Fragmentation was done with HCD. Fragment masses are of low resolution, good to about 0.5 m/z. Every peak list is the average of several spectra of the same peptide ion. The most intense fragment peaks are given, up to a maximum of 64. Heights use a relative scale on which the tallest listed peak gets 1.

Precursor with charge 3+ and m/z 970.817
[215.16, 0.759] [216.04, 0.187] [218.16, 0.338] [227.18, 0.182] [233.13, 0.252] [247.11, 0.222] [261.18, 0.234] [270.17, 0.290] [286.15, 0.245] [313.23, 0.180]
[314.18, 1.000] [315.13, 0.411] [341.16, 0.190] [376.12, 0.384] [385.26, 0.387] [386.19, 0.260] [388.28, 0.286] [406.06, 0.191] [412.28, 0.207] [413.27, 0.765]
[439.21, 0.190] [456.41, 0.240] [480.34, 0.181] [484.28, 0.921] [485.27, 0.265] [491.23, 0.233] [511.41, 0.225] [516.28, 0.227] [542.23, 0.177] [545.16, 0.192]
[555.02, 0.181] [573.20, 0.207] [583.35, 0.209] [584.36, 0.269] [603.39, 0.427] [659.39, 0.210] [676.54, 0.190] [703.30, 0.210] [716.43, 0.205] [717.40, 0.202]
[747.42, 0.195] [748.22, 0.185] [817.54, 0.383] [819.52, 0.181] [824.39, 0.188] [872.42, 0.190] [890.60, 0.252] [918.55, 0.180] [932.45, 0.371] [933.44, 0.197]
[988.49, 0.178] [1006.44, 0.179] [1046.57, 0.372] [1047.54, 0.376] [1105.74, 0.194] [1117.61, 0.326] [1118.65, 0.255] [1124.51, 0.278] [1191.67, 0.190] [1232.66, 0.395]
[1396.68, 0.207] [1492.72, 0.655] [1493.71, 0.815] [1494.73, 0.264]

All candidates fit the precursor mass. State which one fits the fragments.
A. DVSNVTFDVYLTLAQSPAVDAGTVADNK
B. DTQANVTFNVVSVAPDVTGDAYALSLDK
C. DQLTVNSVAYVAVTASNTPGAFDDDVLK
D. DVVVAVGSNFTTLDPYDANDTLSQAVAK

D, that is, DVVVAVGSNFTTLDPYDANDTLSQAVAK. Ion matches (b and y): 5 for A, 1 for B, 0 for C and 17 for D.

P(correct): 99%
Assigned peaks: 218.16 y2; 388.28 y4; 516.28 y5; 603.39 y6; 716.43 y7; 817.54 y8; 932.45 y9; 1046.57 y10; 1117.61 y11; 1232.66 y12; 1492.72 y14; 215.16 b2; 314.18 b3; 413.27 b4; 484.28 b5; 583.35 b6; 988.49 b10; 1047.54 b20++; 824.39 b9-NH3; 286.15 a3; 385.26 a4; 485.27 b5 isotope; 933.44 y9 isotope; 1118.65 y11 isotope